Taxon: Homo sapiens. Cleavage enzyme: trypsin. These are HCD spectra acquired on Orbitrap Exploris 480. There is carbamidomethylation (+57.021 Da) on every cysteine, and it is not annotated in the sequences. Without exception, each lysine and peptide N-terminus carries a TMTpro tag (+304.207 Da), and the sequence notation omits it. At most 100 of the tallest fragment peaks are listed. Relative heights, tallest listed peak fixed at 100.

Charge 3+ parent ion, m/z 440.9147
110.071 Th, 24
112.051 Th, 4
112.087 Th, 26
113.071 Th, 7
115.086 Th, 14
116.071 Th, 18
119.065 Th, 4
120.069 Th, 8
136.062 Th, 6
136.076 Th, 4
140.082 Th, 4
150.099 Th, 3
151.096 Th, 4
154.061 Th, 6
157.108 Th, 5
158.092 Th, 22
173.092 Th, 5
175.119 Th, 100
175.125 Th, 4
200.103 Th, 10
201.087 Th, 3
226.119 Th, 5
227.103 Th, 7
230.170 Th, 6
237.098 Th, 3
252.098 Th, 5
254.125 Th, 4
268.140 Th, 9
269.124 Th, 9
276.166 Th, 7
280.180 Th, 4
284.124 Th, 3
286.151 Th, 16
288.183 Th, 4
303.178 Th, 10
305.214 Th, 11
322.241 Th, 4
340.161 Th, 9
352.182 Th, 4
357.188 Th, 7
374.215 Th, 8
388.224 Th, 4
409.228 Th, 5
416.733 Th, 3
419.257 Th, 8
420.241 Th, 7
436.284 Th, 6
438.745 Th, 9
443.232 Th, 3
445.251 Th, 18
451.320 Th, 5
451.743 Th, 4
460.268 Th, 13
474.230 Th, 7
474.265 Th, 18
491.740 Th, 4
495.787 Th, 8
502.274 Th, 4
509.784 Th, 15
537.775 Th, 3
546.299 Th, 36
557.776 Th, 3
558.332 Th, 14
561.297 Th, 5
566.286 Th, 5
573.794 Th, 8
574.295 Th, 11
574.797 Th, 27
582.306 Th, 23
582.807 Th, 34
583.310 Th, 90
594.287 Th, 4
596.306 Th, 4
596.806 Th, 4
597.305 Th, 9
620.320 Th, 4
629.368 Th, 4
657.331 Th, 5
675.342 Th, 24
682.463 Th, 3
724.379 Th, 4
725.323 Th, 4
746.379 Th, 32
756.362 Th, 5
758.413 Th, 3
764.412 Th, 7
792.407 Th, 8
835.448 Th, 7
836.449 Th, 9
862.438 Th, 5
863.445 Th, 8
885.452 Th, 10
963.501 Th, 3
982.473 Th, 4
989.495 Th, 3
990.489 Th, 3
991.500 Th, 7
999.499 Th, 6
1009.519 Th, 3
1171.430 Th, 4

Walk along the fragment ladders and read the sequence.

Taking the precursor at m/z 440.9147 with its charge of 3+, we get a neutral mass of 1319.722 Da.

y series, C-terminal end first, starting from the mass of water plus a proton (19.018):
y1 175.119: +156.101 = R
y2 303.178: +128.059 = Q
y3 374.215: +71.037 = A
y4 445.251: +71.036 = A
y5 546.299: +101.048 = T
y6 675.342: +129.043 = E
y7 746.379: +71.037 = A
Going from the last y ion to the whole peptide (MH+): 574.35 = a gap consistent with N + R, after taking off the terminal +304.21

Sequence with mass gaps: {574.35}AETAAQR.

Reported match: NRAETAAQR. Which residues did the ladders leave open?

574.35 Da is (tmtpro)-NR, whose residues add up to 574.351.
Total: 1319.723 Da calculated, 1319.722 Da from the precursor.

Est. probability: 0.99
Annotated peaks: 175.119 -> y(1), 303.178 -> y(2), 374.215 -> y(3), 445.251 -> y(4), 546.299 -> y(5), 675.342 -> y(6), 746.379 -> y(7), 451.743 -> y(8)++, 419.257 -> b(1), 288.183 -> b(2)++, 388.224 -> b(4)++, 438.745 -> b(5)++, 474.265 -> b(6)++, 509.784 -> b(7)++, 157.108 -> y(1)-H2O, 158.092 -> y(1)-NH3, 286.151 -> y(2)-NH3, 357.188 -> y(3)-NH3, 657.331 -> y(6)-H2O, 885.452 -> y(8)-NH3, 443.232 -> y(8)-NH3++, 558.332 -> b(2)-NH3, 629.368 -> b(3)-NH3, 758.413 -> b(4)-NH3, 112.087 -> imm(R-NH3), 305.214 -> intact tag